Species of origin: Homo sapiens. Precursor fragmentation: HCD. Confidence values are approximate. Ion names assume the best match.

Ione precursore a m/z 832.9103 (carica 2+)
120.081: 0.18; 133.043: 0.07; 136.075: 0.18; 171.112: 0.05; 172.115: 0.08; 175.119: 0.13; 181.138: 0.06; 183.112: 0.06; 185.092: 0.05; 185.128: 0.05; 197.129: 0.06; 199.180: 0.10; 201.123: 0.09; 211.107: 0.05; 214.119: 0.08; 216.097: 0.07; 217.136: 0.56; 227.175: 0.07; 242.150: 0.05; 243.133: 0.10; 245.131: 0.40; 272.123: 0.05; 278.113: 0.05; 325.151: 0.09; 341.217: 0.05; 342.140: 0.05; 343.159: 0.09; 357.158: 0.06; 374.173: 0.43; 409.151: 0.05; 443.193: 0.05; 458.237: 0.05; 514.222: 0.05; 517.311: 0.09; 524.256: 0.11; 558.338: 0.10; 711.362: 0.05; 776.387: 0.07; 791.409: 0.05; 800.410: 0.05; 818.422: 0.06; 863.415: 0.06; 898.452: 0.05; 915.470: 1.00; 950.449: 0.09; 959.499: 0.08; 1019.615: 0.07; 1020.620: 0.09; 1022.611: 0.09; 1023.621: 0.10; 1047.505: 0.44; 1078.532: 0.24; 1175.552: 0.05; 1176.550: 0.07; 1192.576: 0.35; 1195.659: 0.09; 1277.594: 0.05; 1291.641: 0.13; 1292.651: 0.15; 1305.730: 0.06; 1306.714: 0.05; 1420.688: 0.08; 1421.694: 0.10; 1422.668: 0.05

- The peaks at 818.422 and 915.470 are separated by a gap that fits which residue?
  The spacing of 97.048 matches proline (P), whose residue mass is 97.053.

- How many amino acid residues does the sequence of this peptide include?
  14 residues in total.

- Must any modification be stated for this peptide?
  No modification to report.

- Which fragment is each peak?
  175.119: y1 +R
558.338: y5
818.422: y7 +ME
915.470: y8 +P
458.237: y8²⁺
1078.532: y9 +Y
1192.576: y10 +N
1291.641: y11 +V
1420.688: y12 +E
245.131: b2 +ML
374.173: b3 +E
800.410: y7-H2O
898.452: y8-NH3
1175.552: y10-NH3
217.136: a2
171.112: internal GI
214.119: internal VN
243.133: internal LE
278.113: internal NY
325.151: internal EVN-H2O
343.159: internal EVN
136.075: immonium Y
1292.651: y11+i
1421.694: y12+i

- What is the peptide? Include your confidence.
  MLEVNYPMENGIVR
Posterior probability: 99%

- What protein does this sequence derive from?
  Actin-related protein 2 (ACTR2, P61160), residues 67 to 80.

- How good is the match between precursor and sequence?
  Calculated m/z 832.9104 implies an error of -0.1 ppm.

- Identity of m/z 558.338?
  The peak at m/z 558.338 is the ion y5, which here means the last 5 residues (NGIVR), charge 1+.

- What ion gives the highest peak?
  The peak at m/z 915.470 is assigned to y8, which represents the last 8 residues (PMENGIVR), charge 1+.